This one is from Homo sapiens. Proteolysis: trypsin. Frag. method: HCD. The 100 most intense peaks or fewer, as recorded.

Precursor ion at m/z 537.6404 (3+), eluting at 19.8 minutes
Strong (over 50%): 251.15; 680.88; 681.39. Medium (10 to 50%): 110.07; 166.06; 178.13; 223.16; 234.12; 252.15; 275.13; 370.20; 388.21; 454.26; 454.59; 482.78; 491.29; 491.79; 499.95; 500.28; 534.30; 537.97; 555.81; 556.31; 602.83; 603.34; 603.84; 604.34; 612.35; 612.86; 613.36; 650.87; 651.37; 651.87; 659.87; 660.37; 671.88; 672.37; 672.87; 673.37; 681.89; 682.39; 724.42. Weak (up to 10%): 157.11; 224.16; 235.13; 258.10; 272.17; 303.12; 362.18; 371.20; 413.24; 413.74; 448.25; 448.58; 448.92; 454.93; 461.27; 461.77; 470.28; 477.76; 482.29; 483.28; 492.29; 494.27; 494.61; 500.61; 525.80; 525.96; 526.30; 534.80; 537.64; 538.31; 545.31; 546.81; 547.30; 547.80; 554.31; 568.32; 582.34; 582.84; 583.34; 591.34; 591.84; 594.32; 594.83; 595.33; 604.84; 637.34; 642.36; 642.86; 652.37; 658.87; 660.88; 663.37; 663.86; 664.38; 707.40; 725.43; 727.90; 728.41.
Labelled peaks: 272.17 = y2; 724.42 = y6; 491.29 = y8 2+; 555.81 = y9 2+; 612.35 = y10 2+; 680.88 = y11 2+; 454.26 = y11 3+; 499.95 = y12 3+; 251.15 = b2; 388.21 = b3; 157.11 = y1-H2O; 707.40 = y6-NH3; 482.29 = y8-H2O 2+; 482.78 = y8-NH3 2+; 546.81 = y9-H2O 2+; 547.30 = y9-NH3 2+; 671.88 = y11-H2O 2+; 672.37 = y11-NH3 2+; 370.20 = b3-H2O; 223.16 = a2; 537.64 = precursor 3+; 275.13 = internal HH; 110.07 = immonium H; 224.16 = a2 13C; 252.15 = b2 13C; 371.20 = b3-H2O 13C; 454.59 = y11 3+ 13C; 454.93 = y11 3+ 13C2; 483.28 = y8-NH3 2+ 13C; 491.79 = y8 2+ 13C; 492.29 = y8 2+ 13C2; 500.28 = y12 3+ 13C; 500.61 = y12 3+ 13C2; 537.97 = precursor 3+ 13C; 538.31 = precursor 3+ 13C2; 547.80 = y9-NH3 2+ 13C; 556.31 = y9 2+ 13C; 612.86 = y10 2+ 13C; 613.36 = y10 2+ 13C2; 672.87 = y11-NH3 2+ 13C; 673.37 = y11-NH3 2+ 13C2; 681.39 = y11 2+ 13C; 681.89 = y11 2+ 13C2; 682.39 = y11 2+ 13C3; 725.43 = y6 13C
Assignment: IHHLETRPAQRPR
Probability correct: 0.99
Also possible: none
Modifications: none
Molecular formula: C69H115N27O18
Monoisotopic mass: 1609.8913 Da
Share of listed intensity explained: 63%
Cleavages seen: 7 of 12
Protein's organism: Homo sapiens
Neutral mass: 1609.899 Da